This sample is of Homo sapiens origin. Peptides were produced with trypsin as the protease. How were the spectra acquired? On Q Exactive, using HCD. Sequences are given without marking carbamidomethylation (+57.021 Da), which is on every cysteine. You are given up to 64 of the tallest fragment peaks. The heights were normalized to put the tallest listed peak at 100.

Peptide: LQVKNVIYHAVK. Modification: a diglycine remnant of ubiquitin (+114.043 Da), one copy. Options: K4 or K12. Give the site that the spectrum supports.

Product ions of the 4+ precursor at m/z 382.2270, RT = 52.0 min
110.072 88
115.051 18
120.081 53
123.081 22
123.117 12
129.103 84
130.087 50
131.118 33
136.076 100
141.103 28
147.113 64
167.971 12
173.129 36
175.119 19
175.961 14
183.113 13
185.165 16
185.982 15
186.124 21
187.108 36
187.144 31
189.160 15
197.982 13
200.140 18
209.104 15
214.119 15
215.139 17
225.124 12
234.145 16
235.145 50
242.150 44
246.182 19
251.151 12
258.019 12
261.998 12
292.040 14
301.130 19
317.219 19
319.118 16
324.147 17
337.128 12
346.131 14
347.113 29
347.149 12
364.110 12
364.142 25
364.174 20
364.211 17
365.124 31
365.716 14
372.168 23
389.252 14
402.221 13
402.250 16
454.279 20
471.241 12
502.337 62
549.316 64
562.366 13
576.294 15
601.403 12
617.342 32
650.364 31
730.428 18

Site: K4. Peptide: LQVK[GG]NVIYHAVK. The fragment evidence, y1 at 147.113, y4 at 454.279 and y5 at 617.342, agrees with K4 but not with K12.

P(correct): 0.99
What each peak is:
y1: 147.113
y2: 246.182
y3: 317.219
y4: 454.279
y5: 617.342
y6: 730.428
y6 2+: 365.716
b2: 242.150
y1-H2O: 129.103
y1-NH3: 130.087
b2-NH3: 225.124
int YHA: 372.168
Imm-H: 110.072
Imm-Y: 136.076